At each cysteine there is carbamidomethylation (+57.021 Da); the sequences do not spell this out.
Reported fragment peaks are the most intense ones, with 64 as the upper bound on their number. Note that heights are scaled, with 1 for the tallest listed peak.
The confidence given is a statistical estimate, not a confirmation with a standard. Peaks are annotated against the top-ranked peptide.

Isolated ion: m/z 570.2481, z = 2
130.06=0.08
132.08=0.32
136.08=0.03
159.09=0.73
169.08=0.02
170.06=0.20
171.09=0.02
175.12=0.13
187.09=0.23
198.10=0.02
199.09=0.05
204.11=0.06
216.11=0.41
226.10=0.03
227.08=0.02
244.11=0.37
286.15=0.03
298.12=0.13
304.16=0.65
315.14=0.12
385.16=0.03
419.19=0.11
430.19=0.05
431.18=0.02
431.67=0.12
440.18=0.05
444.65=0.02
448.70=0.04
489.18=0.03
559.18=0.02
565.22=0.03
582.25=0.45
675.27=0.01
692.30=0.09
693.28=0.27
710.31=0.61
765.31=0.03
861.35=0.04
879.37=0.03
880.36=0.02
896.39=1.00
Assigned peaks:
  175.12 y1 +R
  304.16 y2 +E
  419.19 y3 +D
  582.25 y4 +Y
  710.31 y5 +Q
  896.39 y6 +W
  448.70 y6^2
  244.11 b2 +GW
  430.19 b3 +W
  286.15 y2-18
  565.22 y4-17
  692.30 y5-18
  693.28 y5-17
  879.37 y6-17
  440.18 y6-17^2
  226.10 b2-18
  216.11 a2
  315.14 internal WQ
  136.08 imm(Y)
  159.09 imm(W)
Ranked matches:
#1 GWWQYDER (99%)
PTMs: none
Elemental formula: C53H66N14O15
Theoretical neutral mass: 1138.4832 Da
Precursor mass error: -1.4 ppm
Matched intensity: 78%
Bond coverage: 6 of 7

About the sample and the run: Species of origin: Homo sapiens. These are HCD spectra.